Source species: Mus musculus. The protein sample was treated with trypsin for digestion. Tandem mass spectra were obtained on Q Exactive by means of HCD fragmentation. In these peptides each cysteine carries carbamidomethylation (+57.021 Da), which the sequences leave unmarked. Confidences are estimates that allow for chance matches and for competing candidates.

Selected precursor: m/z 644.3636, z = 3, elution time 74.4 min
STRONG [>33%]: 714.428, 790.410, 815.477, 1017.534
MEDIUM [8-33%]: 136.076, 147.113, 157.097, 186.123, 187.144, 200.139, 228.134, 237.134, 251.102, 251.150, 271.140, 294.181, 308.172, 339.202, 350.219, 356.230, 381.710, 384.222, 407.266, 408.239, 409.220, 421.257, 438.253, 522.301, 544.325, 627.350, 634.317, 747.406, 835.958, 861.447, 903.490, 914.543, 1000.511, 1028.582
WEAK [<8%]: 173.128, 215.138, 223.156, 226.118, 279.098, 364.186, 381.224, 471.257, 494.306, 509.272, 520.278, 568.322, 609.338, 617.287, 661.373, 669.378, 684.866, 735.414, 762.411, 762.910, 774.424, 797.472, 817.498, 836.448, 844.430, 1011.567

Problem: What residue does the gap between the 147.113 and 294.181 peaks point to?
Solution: The gap comes to 147.068. The residue that fits is phenylalanine (F), residue mass 147.068.

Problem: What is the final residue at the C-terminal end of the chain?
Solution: Residue: lysine (K).

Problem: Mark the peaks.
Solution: {"147.113": "y1", "294.181": "y2", "407.266": "y3", "544.325": "y4", "714.428": "y6", "815.477": "y7", "408.239": "y7++", "914.543": "y8", "1028.582": "y9", "774.424": "y13++", "157.097": "b2", "271.140": "b3", "384.222": "b4", "627.350": "b6", "790.410": "b7", "903.490": "b8", "1017.534": "b9", "509.272": "b9++", "609.338": "b11++", "762.910": "b14++", "797.472": "y7-H2O", "1011.567": "y9-NH3", "494.306": "b5-H2O", "1000.511": "b9-NH3", "356.230": "a4", "762.411": "a7", "200.139": "internal NL-CO", "223.156": "internal HL-CO", "228.134": "internal NL", "237.134": "internal VH", "251.102": "internal DY-CO", "251.150": "internal HL", "279.098": "internal DY", "308.172": "internal AVH", "350.219": "internal VHL", "409.220": "internal TAVH", "421.257": "internal AVHL", "471.257": "internal NLKD", "520.278": "internal LKDY", "136.076": "Imm-Y"}

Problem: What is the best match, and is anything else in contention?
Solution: GVNLKDYLNVTAVHLFK, very strong, 99%

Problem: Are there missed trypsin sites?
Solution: Missed after K5; count 1.

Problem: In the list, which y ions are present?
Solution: y1, y2, y3, y4, y6, y7, y8, y9 and y13.

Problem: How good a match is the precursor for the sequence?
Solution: Compared with the calculated m/z (644.3632), the error amounts to +0.7 ppm.